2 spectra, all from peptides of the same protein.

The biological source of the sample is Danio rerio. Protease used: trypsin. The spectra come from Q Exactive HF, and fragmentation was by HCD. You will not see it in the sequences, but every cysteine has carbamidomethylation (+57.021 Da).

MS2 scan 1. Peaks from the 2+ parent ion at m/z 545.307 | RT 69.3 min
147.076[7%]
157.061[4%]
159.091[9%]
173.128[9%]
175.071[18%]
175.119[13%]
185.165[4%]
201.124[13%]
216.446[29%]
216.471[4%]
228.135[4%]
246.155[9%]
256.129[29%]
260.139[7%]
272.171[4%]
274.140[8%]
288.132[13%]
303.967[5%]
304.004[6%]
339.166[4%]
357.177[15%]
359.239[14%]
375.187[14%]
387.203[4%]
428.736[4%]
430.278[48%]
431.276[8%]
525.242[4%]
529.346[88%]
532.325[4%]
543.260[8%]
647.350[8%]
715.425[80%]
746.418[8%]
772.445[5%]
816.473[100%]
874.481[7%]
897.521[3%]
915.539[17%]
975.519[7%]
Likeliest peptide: SSVTWVALAR
Assignment confidence: 99%
Ions assigned:
147.076[7%] <a2>
157.061[4%] <b2-H2O>
159.091[9%] <immonium W>
173.128[9%] <internal VT-CO>
175.071[18%] <b2>
175.119[13%] <y1>
185.165[4%] <?>
201.124[13%] <internal VT>
216.446[29%] <?>
216.471[4%] <?>
228.135[4%] <?>
246.155[9%] <y2>
256.129[29%] <b3-H2O>
260.139[7%] <internal TW-CO>
272.171[4%] <?>
274.140[8%] <b3>
288.132[13%] <internal TW>
303.967[5%] <?>
304.004[6%] <?>
339.166[4%] <?>
357.177[15%] <b4-H2O>
359.239[14%] <y3>
375.187[14%] <b4>
387.203[4%] <internal VTW>
428.736[4%] <?>
430.278[48%] <y4>
431.276[8%] <?>
525.242[4%] <?>
529.346[88%] <y5>
532.325[4%] <?>
543.260[8%] <b5-H2O>
647.350[8%] <?>
715.425[80%] <y6>
746.418[8%] <?>
772.445[5%] <?>
816.473[100%] <y7>
874.481[7%] <?>
897.521[3%] <?>
915.539[17%] <y8>
975.519[7%] <?>
Further peaks fit a co-eluting peptide: ITQVDFLPR (2+), giving y2 272.171, y4 532.325, y5 647.350, y6 746.418, y7 874.481, y8 975.519

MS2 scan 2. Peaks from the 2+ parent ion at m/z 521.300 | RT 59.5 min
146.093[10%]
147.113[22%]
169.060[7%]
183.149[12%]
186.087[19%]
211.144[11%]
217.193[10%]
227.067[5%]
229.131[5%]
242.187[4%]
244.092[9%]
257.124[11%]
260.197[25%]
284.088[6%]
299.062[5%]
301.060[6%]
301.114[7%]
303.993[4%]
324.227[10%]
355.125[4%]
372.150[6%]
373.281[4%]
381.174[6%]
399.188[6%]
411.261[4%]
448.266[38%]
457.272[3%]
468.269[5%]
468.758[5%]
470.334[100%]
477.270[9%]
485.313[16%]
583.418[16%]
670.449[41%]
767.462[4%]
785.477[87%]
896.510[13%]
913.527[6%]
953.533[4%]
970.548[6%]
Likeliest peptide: AGQDSLPILK
Assignment confidence: 99%
Ions assigned:
146.093[10%] <?>
147.113[22%] <y1>
169.060[7%] <?>
183.149[12%] <internal LP-CO>
186.087[19%] <internal GQ>
211.144[11%] <internal LP>
217.193[10%] <?>
227.067[5%] <?>
229.131[5%] <a3>
242.187[4%] <y2-H2O>
244.092[9%] <internal QD>
257.124[11%] <b3>
260.197[25%] <y2>
284.088[6%] <?>
299.062[5%] <?>
301.060[6%] <?>
301.114[7%] <internal GQD>
303.993[4%] <?>
324.227[10%] <internal LPI>
355.125[4%] <b4-NH3>
372.150[6%] <b4>
373.281[4%] <y3>
381.174[6%] <?>
399.188[6%] <?>
411.261[4%] <internal SLPI>
448.266[38%] <y8-H2O++>
457.272[3%] <y8++>
468.269[5%] <?>
468.758[5%] <?>
470.334[100%] <y4>
477.270[9%] <y9-NH3++>
485.313[16%] <?>
583.418[16%] <y5>
670.449[41%] <y6>
767.462[4%] <y7-H2O>
785.477[87%] <y7>
896.510[13%] <y8-NH3>
913.527[6%] <y8>
953.533[4%] <y9-NH3>
970.548[6%] <y9>

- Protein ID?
  Sodium/potassium-transporting ATPase subunit alpha (atp1a3b, Q4KMK4).

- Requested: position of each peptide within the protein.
  SSVTWVALAR (414-423), AGQDSLPILK (435-444).

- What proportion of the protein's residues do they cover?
  Together they cover 20 out of 1023 residues (2%).